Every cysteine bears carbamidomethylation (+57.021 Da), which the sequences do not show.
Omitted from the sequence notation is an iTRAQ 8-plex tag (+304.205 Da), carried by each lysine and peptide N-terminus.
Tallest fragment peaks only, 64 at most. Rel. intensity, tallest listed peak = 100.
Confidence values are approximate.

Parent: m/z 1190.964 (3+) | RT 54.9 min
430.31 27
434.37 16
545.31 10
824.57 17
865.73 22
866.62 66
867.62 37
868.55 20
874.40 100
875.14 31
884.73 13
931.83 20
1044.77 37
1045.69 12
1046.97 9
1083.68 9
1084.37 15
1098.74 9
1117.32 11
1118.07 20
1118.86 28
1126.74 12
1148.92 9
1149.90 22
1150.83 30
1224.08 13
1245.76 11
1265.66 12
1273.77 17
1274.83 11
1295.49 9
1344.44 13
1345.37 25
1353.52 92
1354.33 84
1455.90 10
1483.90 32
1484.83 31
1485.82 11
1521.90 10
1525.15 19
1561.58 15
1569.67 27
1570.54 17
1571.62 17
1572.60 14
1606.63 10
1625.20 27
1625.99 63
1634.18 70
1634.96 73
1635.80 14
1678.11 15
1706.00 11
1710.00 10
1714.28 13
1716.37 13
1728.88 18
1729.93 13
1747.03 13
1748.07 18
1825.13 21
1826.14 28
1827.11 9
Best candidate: EKPYFPIPEDCTFIQNVPLEDRVR
Confidence: 99%
Also possible: n/a
Modifications: only the fixed ones | Molecular formula: C148[13C]14H252N40[15N]2O46S | Calculated mass: 3569.8802 Da | Matched intensity: 47% | Bond coverage: 11 of 23 | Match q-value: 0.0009 | Measured neutral mass: 3569.870 Da
Peak identities: 874.40 [y14++], 1353.52 [y22++], 866.62 [b2], 867.62 [b2 isotope], 1044.77 [y17++], 1483.90 [b7], 1484.83 [b7 isotope], 1826.14 [b10 isotope], 430.31 [y3], 1569.67 [y23++], 1149.90 [y19++], 1825.13 [b10], 931.83 [y15++], 1748.07 [y14 isotope], 1273.77 [b5], 434.37 [b1], 884.73 [y7], 1747.03 [y14], 1344.44 [b17++ or y22-H2O++], 1126.74 [b4], 1245.76 [a5], 1274.83 [b5 isotope], 1117.32 [b13++], 545.31 [y4], 1710.00 [b9], 1455.90 [a7], 1098.74 [a4], 1046.97 [y23+++]

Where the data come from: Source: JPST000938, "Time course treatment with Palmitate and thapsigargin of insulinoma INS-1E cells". The sample under study is from Rattus rattus. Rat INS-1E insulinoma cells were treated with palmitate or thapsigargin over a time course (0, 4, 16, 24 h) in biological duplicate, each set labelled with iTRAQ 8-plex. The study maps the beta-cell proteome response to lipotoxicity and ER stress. Sample conditions: material: INS-1E insulinoma cells; strain: INS-1E. Digestion enzyme: trypsin. MS2 spectra: CID, acquired on LTQ Orbitrap Velos. MS2 resolution: low (0.5 m/z tolerance).